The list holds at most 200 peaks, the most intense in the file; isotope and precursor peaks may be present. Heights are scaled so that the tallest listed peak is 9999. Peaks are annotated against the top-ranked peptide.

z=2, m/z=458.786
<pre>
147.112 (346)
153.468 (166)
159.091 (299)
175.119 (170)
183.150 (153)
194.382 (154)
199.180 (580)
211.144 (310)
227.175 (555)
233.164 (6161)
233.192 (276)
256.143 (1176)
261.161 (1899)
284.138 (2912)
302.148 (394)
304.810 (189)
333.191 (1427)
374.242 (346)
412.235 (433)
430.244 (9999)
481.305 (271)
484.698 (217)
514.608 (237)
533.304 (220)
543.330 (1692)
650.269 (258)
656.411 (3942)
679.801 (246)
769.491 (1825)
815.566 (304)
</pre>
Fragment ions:
147.112: y1 +K
333.191: y2 +W
430.244: y3 +P
543.330: y4 +L
656.411: y5 +L
769.491: y6 +L
261.161: b2 +FL
374.242: b3 +L
412.235: y3-H2O
233.164: a2
183.150: int LP-CO
199.180: int LL-CO
211.144: int LP
227.175: int LL
256.143: int PW-CO
284.138: int PW
159.091: Imm-W
Call: FLLLPWK (0.99)
Formula: C49H73N9O8; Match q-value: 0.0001; Neutral mass: 915.557 Da; Stretches of unproven order: none

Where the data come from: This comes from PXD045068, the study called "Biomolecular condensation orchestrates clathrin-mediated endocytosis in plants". The sample material stems from Arabidopsis thaliana. The sample: strain: PSB-D; material: cell suspension culture. Proteins were digested with trypsin. Run on Q Exactive.